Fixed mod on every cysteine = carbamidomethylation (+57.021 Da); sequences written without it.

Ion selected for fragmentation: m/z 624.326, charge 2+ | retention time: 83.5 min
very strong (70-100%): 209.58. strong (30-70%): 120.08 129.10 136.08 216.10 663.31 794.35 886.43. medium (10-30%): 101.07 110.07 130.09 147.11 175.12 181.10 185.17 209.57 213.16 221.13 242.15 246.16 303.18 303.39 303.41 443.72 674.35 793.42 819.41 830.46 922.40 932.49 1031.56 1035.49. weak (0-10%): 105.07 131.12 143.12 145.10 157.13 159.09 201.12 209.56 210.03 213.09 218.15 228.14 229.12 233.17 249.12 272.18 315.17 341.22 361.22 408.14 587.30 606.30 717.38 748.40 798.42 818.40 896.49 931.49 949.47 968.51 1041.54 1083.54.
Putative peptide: LVLQMGTSDAGR
Match probability: 99%
Modified residues: none
Theoretical neutral mass: 1246.6340 Da
Explained intensity: 20%
Backbone bonds with an ion: 6 of 11
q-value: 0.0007
Protein match: Dihydrouridine synthase 2, isoform A (Dus2, Q9VY45)
Location: 97-108
Species: Drosophila melanogaster
Observed mass: 1246.637 Da
Residues whose order the peaks leave open: L1-V2, G6-D9, A10-G11
Marked peaks:
101.07  imm. Q
175.12  y1
185.17  a2
213.16  b2
303.18  y3
663.31  y7
794.35  y8
922.40  y9
1035.49  y10

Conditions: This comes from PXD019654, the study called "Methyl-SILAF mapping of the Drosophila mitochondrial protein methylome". The sample under study is from Drosophila melanogaster. The protein sample was treated with trypsin for digestion. Fragmentation was carried out by HCD.